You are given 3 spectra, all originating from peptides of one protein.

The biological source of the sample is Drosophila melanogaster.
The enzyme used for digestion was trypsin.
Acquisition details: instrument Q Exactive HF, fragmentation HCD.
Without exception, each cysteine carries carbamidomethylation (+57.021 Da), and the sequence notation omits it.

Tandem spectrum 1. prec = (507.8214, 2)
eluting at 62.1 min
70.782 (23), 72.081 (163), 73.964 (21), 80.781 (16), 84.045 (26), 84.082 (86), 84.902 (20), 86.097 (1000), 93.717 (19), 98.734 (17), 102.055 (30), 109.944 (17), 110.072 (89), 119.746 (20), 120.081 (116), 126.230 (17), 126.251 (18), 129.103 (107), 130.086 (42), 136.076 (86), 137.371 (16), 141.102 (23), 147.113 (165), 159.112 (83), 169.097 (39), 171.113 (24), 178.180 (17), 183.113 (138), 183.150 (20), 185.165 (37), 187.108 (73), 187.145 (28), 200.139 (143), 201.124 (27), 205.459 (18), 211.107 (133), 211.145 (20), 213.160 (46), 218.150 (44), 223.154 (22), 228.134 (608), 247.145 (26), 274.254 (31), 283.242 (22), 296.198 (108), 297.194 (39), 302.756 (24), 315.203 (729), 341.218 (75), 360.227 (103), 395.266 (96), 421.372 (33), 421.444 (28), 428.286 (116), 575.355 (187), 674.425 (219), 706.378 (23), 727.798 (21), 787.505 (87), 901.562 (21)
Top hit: LNIVFLPAK
P(correct): 99%
What each peak is: 147.11 (y_1 +K), 218.15 (y_2 +A), 315.20 (y_3 +P), 428.29 (y_4 +L), 575.36 (y_5 +F), 674.43 (y_6 +V), 787.51 (y_7 +I), 228.13 (b_2 +LN), 341.22 (b_3 +I), 129.10 (y_1-H2O), 130.09 (y_1-NH3), 201.12 (y_2-NH3), 297.19 (y_3-H2O), 211.11 (b_2-NH3), 200.14 (a_2), 141.10 (internal PA-CO), 169.10 (internal PA), 183.15 (internal LP-CO), 185.17 (internal IV-CO), 211.15 (internal LP), 213.16 (internal IV), 247.15 (internal VF), 360.23 (internal IVF), 72.08 (imm(V)), 84.08 (imm(K-NH3)), 86.10 (imm(L/I)), 120.08 (imm(F))

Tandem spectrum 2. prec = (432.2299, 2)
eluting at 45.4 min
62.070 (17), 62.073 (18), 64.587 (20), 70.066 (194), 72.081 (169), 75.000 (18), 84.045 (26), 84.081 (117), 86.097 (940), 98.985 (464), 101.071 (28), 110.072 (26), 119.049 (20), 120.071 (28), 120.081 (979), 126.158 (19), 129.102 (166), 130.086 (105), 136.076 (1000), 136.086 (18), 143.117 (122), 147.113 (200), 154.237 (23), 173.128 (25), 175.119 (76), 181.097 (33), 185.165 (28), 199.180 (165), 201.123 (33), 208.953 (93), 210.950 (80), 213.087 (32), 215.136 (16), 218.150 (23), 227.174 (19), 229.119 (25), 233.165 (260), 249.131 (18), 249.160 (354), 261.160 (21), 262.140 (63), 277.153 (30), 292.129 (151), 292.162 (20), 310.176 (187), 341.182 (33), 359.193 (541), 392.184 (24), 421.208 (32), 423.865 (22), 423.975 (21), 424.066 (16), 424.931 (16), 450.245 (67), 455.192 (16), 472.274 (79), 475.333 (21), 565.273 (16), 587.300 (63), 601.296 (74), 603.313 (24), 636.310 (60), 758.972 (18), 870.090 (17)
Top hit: YLDIPDK
P(correct): 99%
What each peak is: 147.11 (y_1 +K), 262.14 (y_2 +D), 359.19 (y_3 +P), 472.27 (y_4 +I), 587.30 (y_5 +D), 277.15 (b_2 +YL), 392.18 (b_3 +D), 129.10 (y_1-H2O), 130.09 (y_1-NH3), 341.18 (y_3-H2O), 249.16 (a_2), 201.12 (internal LD-CO), 213.09 (internal PD), 229.12 (internal LD), 70.07 (imm(P)), 84.08 (imm(K-NH3)), 86.10 (imm(L/I)), 136.08 (imm(Y))

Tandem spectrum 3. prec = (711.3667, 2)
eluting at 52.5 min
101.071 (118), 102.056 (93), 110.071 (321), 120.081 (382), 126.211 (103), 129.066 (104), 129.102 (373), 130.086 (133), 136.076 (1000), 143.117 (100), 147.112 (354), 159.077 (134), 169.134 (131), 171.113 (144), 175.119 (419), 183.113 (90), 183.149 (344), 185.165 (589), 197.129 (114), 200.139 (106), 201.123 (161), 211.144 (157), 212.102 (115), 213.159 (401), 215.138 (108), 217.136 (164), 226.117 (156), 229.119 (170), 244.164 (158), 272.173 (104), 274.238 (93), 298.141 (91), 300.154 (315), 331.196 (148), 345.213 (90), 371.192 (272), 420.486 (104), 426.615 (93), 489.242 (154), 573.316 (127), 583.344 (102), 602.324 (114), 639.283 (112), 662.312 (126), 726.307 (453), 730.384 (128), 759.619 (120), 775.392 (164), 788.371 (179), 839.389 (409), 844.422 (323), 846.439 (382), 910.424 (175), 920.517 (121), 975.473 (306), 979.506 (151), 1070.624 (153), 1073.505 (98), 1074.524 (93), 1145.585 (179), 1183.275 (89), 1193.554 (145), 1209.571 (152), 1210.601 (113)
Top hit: LVADLALSTEM(+15.99)SR
P(correct): 99%
What each peak is: 175.12 (y_1 +R), 726.31 (y_6), 839.39 (y_7 +L), 910.42 (y_8 +A), 1209.57 (y_11 +ADL), 213.16 (b_2 +LV), 583.34 (b_6), 662.31 (y_6-CH4SO), 775.39 (y_7-CH4SO), 185.17 (a_2), 300.15 (internal ADL), 371.19 (internal ADLA), 102.06 (imm(E))

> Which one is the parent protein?
RE02581p (Nrd1, Q5U158).

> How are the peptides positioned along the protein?
YLDIPDK (49-55), LVADLALSTEMSR (958-970), LNIVFLPAK (1094-1102).

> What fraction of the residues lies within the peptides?
29 of 1147 residues; coverage 3%.